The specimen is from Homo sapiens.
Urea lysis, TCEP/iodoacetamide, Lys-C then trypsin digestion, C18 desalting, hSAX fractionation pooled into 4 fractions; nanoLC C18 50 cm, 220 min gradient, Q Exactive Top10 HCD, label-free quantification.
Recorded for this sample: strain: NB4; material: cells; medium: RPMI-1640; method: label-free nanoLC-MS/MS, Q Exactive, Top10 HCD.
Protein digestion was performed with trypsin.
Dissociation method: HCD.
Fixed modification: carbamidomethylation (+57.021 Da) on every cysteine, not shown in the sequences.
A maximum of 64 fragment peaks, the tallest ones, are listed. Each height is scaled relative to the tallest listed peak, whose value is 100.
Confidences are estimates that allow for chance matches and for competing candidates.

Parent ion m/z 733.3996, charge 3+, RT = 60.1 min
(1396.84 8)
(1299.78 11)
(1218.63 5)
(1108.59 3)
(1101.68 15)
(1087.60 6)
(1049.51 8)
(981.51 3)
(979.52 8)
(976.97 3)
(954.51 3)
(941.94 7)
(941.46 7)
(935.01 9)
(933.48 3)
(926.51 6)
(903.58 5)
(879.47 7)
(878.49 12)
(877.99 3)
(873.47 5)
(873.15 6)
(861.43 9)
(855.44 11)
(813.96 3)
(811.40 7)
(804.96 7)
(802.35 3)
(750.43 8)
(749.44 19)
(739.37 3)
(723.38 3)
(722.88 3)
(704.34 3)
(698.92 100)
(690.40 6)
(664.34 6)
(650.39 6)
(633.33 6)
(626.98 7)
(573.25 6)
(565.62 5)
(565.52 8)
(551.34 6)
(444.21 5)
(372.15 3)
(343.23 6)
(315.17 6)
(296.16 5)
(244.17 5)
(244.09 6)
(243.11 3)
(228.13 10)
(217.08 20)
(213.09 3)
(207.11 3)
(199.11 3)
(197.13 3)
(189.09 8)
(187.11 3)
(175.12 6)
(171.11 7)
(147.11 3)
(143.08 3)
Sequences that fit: {"SEINQQ[Deamidated]TPPTPTPRPPLPVK": 0.55, "SEINQ[Deamidated]QTPPTPTPRPPLPVK": 0.45}
Positional isomers that this scan does not fully resolve.
Source protein: Phosphatidylinositol 3,4,5-trisphosphate 5-phosphatase 1 (INPP5D, Q92835)
Taxon: Homo sapiens
Precursor neutral mass: 2197.177 Da
Explained peaks for the leading candidate:
(1396.84 8) (y13)
(1299.78 11) (y12)
(1218.63 5) (none)
(1108.59 3) (none)
(1101.68 15) (y10)
(1087.60 6) (none)
(1049.51 8) (none)
(981.51 3) (none)
(979.52 8) (none)
(976.97 3) (none)
(954.51 3) (none)
(941.94 7) (none)
(941.46 7) (none)
(935.01 9) (y17++)
(933.48 3) (none)
(926.51 6) (y17-NH3++)
(903.58 5) (y8)
(879.47 7) (none)
(878.49 12) (none)
(877.99 3) (y16++)
(873.47 5) (none)
(873.15 6) (none)
(861.43 9) (none)
(855.44 11) (none)
(813.96 3) (y15++)
(811.40 7) (none)
(804.96 7) (y15-H2O++)
(802.35 3) (b7)
(750.43 8) (none)
(749.44 19) (y14++)
(739.37 3) (none)
(723.38 3) (none)
(722.88 3) (none)
(704.34 3) (none)
(698.92 100) (y13++)
(690.40 6) (y13-NH3++)
(664.34 6) (none)
(650.39 6) (y12++)
(633.33 6) (none)
(626.98 7) (none)
(573.25 6) (none)
(565.62 5) (none)
(565.52 8) (none)
(551.34 6) (y10++)
(444.21 5) (b4)
(372.15 3) (internal NQQ[Deamidated])
(343.23 6) (y3)
(315.17 6) (none)
(296.16 5) (internal TPP)
(244.17 5) (none)
(244.09 6) (none)
(243.11 3) (internal NQ)
(228.13 10) (internal IN)
(217.08 20) (b2)
(213.09 3) (none)
(207.11 3) (none)
(199.11 3) (internal TP)
(197.13 3) (internal PV)
(189.09 8) (a2)
(187.11 3) (none)
(175.12 6) (none)
(171.11 7) (internal TP-CO)
(147.11 3) (y1)
(143.08 3) (none)